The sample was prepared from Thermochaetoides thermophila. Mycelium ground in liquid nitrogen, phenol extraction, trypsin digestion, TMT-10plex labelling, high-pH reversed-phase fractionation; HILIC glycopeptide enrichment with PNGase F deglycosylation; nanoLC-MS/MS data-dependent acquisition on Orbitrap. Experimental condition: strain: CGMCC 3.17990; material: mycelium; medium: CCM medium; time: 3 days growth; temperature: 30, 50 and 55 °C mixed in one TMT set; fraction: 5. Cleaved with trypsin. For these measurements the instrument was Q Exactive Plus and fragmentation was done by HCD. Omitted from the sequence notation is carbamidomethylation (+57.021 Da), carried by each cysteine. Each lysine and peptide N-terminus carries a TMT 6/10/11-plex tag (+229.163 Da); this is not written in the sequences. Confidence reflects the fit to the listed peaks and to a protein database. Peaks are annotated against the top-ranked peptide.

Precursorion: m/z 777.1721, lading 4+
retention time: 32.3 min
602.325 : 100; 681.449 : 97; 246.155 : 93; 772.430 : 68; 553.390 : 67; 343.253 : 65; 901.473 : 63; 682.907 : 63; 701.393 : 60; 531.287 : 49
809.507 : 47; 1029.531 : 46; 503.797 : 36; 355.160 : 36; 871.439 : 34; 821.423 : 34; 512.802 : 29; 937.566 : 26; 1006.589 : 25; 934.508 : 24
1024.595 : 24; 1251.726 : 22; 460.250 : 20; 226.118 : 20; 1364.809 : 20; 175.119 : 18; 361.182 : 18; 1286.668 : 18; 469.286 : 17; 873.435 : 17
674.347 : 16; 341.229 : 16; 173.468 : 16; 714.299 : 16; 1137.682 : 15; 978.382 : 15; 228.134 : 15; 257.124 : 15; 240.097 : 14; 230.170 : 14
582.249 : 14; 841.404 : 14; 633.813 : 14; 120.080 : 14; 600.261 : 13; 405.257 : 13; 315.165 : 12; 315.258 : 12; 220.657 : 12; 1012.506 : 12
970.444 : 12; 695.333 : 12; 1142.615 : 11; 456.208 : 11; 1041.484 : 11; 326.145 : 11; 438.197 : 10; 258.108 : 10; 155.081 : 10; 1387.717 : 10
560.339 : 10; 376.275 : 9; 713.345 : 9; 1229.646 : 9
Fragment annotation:
y1	175.119
y2	246.155
y3	361.182
y4	460.250
y5	531.287
y6	602.325
y7	701.393
y8	772.430
y9	901.473
y10	1029.531
y11	1142.615
y12	1229.646
y13	1286.668
y14	1387.717
y18++	871.439
b1	343.253
b3	553.390
b4	681.449
b5	809.507
b6	937.566
b7	1024.595
b8	1137.682
b9	1251.726
b10	1364.809
y10-NH3	1012.506
b7-H2O	1006.589
a1	315.258
int PG	155.081
int PGA	226.118
int IN	228.134
int QE-H2O	240.097
int QQ	257.124
int QE	258.108
int SIN	315.165
int PGAE	355.160
int PGAET	456.208
tag ion	230.170
Potential peptides: {"IPLQQQSINLPGAETGSLQEAVAAVDAR": "99%"}
Modified residues: only the fixed ones
Precursor error: -2.4 ppm
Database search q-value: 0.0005
Protein match: Large ribosomal subunit protein mL54 (CTHT_0060210, G0SEZ2)
Position in protein: 179-206
Observed mass: 3104.659 Da
Stretches of unproven order: P2-L3, P11-E14